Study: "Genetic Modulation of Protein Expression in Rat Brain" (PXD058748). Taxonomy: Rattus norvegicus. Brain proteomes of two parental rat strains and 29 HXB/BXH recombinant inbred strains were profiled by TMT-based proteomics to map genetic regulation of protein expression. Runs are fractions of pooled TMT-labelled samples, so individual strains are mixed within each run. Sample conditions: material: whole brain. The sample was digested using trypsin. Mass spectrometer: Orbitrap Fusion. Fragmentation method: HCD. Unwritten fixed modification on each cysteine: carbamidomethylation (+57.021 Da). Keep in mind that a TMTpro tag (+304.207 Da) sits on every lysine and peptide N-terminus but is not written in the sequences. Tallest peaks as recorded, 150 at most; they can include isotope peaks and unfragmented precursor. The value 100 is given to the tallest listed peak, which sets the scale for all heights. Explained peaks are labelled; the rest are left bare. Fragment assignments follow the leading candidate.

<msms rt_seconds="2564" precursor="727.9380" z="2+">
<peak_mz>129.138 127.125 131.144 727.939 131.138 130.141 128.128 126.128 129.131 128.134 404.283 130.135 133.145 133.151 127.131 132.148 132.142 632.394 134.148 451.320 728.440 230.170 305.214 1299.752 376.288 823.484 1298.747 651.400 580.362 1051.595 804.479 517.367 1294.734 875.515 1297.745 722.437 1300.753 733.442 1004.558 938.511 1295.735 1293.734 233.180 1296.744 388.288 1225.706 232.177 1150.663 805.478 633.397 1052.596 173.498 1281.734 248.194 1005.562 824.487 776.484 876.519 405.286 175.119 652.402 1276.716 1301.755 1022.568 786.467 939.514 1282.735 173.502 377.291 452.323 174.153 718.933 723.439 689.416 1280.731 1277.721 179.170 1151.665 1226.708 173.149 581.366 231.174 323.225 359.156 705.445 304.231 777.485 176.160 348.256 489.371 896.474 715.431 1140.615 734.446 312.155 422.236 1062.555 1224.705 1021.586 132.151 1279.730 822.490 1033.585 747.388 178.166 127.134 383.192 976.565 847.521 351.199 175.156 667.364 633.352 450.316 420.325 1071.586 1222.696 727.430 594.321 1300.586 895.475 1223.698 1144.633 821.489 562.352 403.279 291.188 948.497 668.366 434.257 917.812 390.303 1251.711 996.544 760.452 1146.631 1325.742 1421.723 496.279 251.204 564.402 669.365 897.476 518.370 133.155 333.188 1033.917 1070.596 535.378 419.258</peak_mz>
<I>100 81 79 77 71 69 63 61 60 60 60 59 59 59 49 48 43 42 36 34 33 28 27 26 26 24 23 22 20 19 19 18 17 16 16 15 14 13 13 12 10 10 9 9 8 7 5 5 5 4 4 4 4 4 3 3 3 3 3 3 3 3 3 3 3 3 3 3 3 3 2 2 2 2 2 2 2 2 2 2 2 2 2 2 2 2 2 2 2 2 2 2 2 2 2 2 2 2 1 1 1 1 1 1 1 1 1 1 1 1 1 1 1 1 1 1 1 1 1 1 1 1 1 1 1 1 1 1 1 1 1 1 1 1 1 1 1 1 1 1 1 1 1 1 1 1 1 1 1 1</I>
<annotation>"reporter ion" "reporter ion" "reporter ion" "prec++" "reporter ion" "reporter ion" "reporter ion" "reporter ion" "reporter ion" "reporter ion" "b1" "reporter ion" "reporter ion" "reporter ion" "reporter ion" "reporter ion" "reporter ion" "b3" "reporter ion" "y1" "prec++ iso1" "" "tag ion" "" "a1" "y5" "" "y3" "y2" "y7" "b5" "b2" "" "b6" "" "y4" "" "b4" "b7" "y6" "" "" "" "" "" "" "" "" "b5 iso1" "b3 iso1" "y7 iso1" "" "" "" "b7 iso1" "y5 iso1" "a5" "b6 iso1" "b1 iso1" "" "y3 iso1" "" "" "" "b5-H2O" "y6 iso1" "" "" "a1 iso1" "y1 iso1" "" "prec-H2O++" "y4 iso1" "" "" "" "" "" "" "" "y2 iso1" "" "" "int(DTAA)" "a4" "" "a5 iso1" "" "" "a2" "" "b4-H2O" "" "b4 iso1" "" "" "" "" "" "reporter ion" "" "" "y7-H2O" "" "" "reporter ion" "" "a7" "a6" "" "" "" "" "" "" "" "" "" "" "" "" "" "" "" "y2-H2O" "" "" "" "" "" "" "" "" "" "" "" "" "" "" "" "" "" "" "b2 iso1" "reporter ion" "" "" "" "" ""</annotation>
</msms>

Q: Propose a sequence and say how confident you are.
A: VLDTAAEK 99%

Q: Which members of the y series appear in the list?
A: y1, y2, y3, y4, y5, y6 and y7.

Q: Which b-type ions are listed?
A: b1, b2, b3, b4, b5, b6 and b7.